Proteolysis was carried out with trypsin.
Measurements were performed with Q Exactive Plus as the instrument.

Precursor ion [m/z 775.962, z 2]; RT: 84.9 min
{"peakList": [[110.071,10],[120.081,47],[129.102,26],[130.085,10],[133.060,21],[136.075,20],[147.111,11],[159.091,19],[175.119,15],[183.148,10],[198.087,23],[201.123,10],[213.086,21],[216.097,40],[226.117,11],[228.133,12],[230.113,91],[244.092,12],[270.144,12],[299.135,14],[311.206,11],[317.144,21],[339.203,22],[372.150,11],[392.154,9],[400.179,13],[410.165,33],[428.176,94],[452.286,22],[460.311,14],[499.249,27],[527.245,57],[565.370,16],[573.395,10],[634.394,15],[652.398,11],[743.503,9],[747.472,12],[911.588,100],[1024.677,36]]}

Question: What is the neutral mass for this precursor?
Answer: 1549.909 Da, i.e. (m/z − 1.00728) × 2.

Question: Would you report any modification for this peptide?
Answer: Yes, report cyclisation to pyroglutamate on the N-terminus.

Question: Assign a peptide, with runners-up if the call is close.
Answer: (-17.03)-QTSQVLPAGLILSIK
Est. probability: 99%

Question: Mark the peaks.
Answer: y9 911.59; b4 428.18; b5 527.25; int(SQ) 216.10; y10 1024.68; b4-H2O 410.17; a5 499.25; y1-H2O 129.10; int(SQ-H2O) 198.09; int(PAGLI) 452.29; int(LPAG) 339.20; int(TSQ) 317.14; b2 213.09; int(PAGLIL) 565.37; y4 460.31; int(TSQ-H2O) 299.14; a4 400.18; int(QV) 228.13; y1 147.11; int(PAG) 226.12; y1-NH3 130.09; int(LS) 201.12; y5 573.40; y7 743.50

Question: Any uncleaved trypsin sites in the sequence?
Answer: No missed sites.